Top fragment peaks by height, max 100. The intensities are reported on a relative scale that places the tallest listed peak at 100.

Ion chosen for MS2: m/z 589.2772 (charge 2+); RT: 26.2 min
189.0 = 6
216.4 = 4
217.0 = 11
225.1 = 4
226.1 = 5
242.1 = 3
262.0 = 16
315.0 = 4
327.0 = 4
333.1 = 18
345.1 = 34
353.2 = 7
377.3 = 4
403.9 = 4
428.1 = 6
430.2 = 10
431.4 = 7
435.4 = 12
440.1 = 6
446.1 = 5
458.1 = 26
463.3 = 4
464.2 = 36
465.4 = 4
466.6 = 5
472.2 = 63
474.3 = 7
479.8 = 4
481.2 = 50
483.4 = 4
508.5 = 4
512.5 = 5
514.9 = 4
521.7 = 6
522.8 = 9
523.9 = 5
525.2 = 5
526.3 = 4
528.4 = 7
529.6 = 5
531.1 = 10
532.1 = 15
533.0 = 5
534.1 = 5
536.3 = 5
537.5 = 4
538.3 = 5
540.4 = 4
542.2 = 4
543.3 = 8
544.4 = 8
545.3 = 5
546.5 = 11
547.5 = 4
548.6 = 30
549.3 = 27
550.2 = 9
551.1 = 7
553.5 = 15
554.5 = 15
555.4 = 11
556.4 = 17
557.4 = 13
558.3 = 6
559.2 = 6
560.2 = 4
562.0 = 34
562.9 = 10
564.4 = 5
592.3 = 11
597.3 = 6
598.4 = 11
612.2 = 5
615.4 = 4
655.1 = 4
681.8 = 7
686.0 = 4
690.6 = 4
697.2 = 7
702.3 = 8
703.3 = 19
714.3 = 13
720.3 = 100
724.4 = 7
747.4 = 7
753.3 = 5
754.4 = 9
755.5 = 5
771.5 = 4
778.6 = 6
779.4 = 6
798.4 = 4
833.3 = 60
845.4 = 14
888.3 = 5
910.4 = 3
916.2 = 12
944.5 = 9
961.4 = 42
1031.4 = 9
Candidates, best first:
  SEQIQQMADK 99%
Modified residues: none
Chemical formula: C47H80N14O19S
Calculated monoisotopic mass: 1176.5445 Da
Error: -3.9 ppm
Bond coverage: 8 of 9
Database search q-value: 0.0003
Observed mass: 1176.540 Da
Residues whose order the peaks leave open: S1-E2
Fragment matches:
189.0  a2
217.0  b2
262.0  y2
333.1  y3
345.1  b3
430.2  a4
440.1  b4-H2O
446.1  y4-H2O
458.1  b4
464.2  y4
472.2  y8-H2O++
481.2  y8++
592.3  y5
697.2  b6-NH3
702.3  y6-H2O
703.3  y6-NH3
714.3  b6
720.3  y6
833.3  y7
845.4  b7
888.3  a8
916.2  b8
961.4  y8
1031.4  b9

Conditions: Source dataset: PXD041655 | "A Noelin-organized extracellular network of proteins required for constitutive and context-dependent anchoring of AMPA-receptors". Species listed for the study: Mus musculus and Rattus norvegicus. The sample: method: Orbitrap Elite, nanoLC-MS/MS, CID top-10, positive; genotype: wild type; treatment: affinity purification with anti-GluA1-4 antibody mix. Proteins were cut into peptides with trypsin. Note that fragmentation was by CID. Expect fragment mass errors of up to 0.5 m/z.